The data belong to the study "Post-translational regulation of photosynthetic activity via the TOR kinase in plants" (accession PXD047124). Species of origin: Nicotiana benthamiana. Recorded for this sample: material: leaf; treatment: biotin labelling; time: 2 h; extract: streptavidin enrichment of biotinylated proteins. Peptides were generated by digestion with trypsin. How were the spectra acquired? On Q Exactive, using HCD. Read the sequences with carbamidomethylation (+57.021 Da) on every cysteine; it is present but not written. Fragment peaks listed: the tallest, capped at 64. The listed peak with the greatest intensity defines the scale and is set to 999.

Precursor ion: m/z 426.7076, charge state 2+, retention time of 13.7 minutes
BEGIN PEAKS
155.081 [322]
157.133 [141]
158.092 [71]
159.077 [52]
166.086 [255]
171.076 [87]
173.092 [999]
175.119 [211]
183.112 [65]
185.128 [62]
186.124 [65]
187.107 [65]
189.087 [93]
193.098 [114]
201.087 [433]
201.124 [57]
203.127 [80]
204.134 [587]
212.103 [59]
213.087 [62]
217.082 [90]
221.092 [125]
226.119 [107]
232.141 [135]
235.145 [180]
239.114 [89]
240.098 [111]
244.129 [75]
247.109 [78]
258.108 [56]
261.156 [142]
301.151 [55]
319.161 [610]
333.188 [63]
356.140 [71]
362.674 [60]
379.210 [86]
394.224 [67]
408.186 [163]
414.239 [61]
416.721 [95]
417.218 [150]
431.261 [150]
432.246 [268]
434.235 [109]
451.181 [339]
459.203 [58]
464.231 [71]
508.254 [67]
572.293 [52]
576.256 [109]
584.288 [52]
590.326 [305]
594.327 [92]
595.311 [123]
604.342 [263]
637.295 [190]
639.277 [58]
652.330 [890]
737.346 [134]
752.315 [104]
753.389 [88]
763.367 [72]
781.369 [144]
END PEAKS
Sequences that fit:
1. AEGYIDGK: 0.99
Molecular formula: C37H57N9O14
Cleavages seen: 6 of 7
Measured neutral mass: 851.401 Da
Order not shown by the fragments: G7-K8
Annotated peaks:
y(2)	204.134
y(3)	319.161
y(4)	432.246
y(5)	595.311
y(6)	652.330
y(7)	781.369
b(2)	201.087
b(3)	258.108
y(2)-H2O	186.124
y(2)-NH3	187.107
y(3)-H2O	301.151
y(4)-H2O	414.239
y(7)-H2O	763.367
b(3)-H2O	240.098
a(2)	173.092
internal-GY-CO	193.098
internal-GY	221.092